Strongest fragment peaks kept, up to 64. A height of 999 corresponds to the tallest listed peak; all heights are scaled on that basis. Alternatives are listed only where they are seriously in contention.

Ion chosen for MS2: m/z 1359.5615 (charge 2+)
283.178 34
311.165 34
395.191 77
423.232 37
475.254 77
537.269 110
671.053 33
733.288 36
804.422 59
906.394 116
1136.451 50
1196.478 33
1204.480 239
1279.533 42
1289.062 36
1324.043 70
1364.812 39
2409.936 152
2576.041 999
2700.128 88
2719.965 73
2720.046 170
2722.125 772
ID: AAPAPEPVADVC(+57.02)SDSDN(+0.98)DGVC(+57.02)DNVDK
Match confidence: 0.85
Also possible: none of these 0.15
Molecular formula: C108H168N30O48S2; Calculated mass: 2717.1069 Da; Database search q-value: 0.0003; Precursor neutral mass: 2717.108 Da; Order not shown by the fragments: P3-A4, P5-E6, P7-A9, D10-D16, N17-D18, G19-D22, N23-K26
Fragment assignments: {"a(4)": 283.178, "b(4)": 311.165, "internal PAPE": 395.191, "y(4)": 475.254, "b(6)": 537.269, "y(6)-NH3": 733.288, "b(9)": 804.422, "y(8)": 906.394, "y(10)": 1136.451, "y(22)++": 1204.480, "y(24)-H2O++": 1279.533, "y(25)++": 1324.043, "y(24)": 2576.041}

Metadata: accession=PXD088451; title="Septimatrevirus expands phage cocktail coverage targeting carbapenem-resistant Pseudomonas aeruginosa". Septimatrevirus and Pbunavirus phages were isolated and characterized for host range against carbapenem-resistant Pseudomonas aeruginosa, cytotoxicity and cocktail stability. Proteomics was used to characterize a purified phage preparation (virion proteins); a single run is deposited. Digestion: trypsin. Acquisition instrument: timsTOF HT.